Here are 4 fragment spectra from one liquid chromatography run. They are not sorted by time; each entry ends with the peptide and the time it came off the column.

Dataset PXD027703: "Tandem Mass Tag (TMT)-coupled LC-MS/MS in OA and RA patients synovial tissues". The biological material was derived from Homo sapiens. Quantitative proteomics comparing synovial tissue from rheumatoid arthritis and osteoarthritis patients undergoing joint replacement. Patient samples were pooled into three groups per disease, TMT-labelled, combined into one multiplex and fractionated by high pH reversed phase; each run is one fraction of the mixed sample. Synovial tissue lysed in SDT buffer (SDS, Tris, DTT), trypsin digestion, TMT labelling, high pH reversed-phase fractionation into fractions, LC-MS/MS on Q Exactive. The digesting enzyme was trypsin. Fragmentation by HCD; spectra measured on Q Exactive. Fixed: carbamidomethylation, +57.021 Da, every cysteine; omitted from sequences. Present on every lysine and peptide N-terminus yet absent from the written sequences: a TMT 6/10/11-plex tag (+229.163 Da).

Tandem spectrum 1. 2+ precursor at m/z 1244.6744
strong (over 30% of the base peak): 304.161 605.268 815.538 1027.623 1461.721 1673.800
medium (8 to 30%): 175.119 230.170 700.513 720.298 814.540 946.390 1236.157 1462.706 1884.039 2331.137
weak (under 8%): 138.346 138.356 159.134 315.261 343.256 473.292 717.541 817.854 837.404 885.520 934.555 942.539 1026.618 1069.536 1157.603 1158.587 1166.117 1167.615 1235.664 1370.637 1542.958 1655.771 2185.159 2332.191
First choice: IKDPDASKPEDWDER (strong)
Fragment assignments: 815.538 b3, 304.161 y2, 1673.800 y12, 605.268 y4, 1027.623 b5, 1461.721 y10, 230.170 intact tag, 175.119 y1, 1236.157 precursor-17^2, 946.390 y7, 700.513 b2, 720.298 y5, 942.539 b11^2, 343.256 b1, 837.404 y12^2, 1157.603 b14^2, 2185.159 b13, 473.292 internal KD, 315.261 a1, 1235.664 precursor-18^2, 1542.958 b8
Retention time: 26.6 min

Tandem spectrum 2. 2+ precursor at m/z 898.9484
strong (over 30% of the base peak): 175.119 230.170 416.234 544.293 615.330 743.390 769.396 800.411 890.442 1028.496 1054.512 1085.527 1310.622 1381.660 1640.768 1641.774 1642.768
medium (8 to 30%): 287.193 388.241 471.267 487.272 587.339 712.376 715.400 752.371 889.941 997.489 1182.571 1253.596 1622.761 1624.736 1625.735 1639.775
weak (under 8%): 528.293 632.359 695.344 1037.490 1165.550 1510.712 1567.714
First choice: GEAGAQGPMGPSGPAGAR (very strong)
Fragment assignments: 416.234 b2, 230.170 intact tag, 743.390 b6, 1054.512 y12, 615.330 b5, 800.411 b7, 1028.496 b9, 1310.622 y15, 175.119 y1, 890.442 precursor-17^2, 544.293 b4, 769.396 y9, 1085.527 b10, 1381.660 y16, 487.272 b3, 997.489 y11, 587.339 a5, 712.376 y8, 287.193 b1, 1182.571 b11, 388.241 a2, 889.941 precursor-18^2, 1253.596 y14, 752.371 y9-17, 471.267 y5, 528.293 y6, 695.344 y8-17, 1165.550 b11-17, 1510.712 y17, 1037.490 y12-17
Retention time: 16.5 min

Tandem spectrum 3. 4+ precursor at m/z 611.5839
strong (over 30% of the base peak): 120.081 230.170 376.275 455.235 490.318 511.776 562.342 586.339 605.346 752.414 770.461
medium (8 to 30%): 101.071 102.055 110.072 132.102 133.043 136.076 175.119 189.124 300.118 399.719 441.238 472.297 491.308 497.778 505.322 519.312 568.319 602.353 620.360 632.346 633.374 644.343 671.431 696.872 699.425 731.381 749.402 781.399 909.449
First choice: LEGDHQLLQESLVFDNK (very strong)
Fragment assignments: 120.081 imm(F), 455.235 b6^2, 376.275 y1, 230.170 intact tag, 511.776 b7^2, 605.346 y3, 490.318 y2, 752.414 y4, 568.319 b8^2, 731.381 b11-18^2, 632.346 b9^2, 102.055 imm(E), 110.072 imm(H), 644.343 b4, 781.399 b5, 101.071 imm(Q), 696.872 b10^2, 472.297 b2
Retention time: 45.9 min

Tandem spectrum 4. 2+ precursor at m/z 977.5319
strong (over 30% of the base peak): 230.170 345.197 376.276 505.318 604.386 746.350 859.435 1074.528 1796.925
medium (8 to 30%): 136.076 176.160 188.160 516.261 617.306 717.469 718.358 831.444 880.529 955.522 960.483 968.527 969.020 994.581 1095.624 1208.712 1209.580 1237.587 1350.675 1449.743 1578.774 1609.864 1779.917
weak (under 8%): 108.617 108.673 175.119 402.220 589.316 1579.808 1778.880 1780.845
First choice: DGGGTEITNYIVEK (very strong)
Fragment assignments: 230.170 intact tag, 376.276 y1, 746.350 b6, 604.386 y3, 505.318 y2, 345.197 b1, 1074.528 b9, 859.435 b7, 1237.587 b10, 969.020 precursor-17^2, 1350.675 b11, 1095.624 y7, 968.527 precursor-18^2, 717.469 y4, 960.483 b8, 617.306 b5, 1449.743 b12, 718.358 a6, 880.529 y5, 994.581 y6, 1208.712 y8, 1609.864 y13, 136.076 imm(Y), 1578.774 b13, 516.261 b4, 831.444 a7, 589.316 a5, 402.220 b2
Retention time: 37.5 min